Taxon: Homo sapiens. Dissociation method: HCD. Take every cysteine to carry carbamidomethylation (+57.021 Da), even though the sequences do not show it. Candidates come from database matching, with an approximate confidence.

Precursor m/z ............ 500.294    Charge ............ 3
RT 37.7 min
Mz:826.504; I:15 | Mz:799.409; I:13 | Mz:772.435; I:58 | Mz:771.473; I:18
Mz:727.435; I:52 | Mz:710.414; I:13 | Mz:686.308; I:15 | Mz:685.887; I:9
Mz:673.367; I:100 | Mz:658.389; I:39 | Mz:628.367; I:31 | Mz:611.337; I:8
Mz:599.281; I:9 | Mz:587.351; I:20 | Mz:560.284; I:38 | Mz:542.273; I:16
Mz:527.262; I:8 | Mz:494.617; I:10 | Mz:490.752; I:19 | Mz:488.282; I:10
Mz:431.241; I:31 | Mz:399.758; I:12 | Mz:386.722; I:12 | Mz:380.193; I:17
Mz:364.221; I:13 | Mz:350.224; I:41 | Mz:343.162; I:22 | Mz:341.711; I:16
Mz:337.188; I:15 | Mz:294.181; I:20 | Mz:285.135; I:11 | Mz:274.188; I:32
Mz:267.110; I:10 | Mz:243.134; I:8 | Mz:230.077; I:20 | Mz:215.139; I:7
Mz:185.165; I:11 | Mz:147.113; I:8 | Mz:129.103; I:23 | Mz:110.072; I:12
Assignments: 673.367 = y5 | 772.435 = y6 | 727.435 = b6 | 560.284 = y4 | 431.241 = y3 | 628.367 = b5 | 129.103 = b2(2+) | 294.181 = y2 | 380.193 = int(IEH) | 542.273 = y4-H2O | 337.188 = y5(2+) | 826.504 = b7 | 710.414 = b6-NH3 | 364.221 = b6(2+) | 110.072 = imm H | 386.722 = y6(2+) | 285.135 = int(HF) | 267.110 = int(EH) | 494.617 = p-NH3(3+) | 685.887 = y11(2+) | 527.262 = int(IEHF) | 611.337 = b5-NH3 | 147.113 = y1 | 243.134 = int(LE) | 215.139 = int(LE-CO)
Proposed sequence: KKLEEVVIEHFK
Estimated confidence: 99%
Alternatives: none found
Modifications: none
Chemical formula: C70H115N17O19
Calculated monoisotopic mass: 1497.8555 Da
Explained intensity: 65%
From protein: Fanconi anemia group M protein (FANCM, Q8IYD8)
Location: 451-462
Organism: Homo sapiens
Observed mass: 1497.860 Da
Order not fixed by the main ion series: L3-E5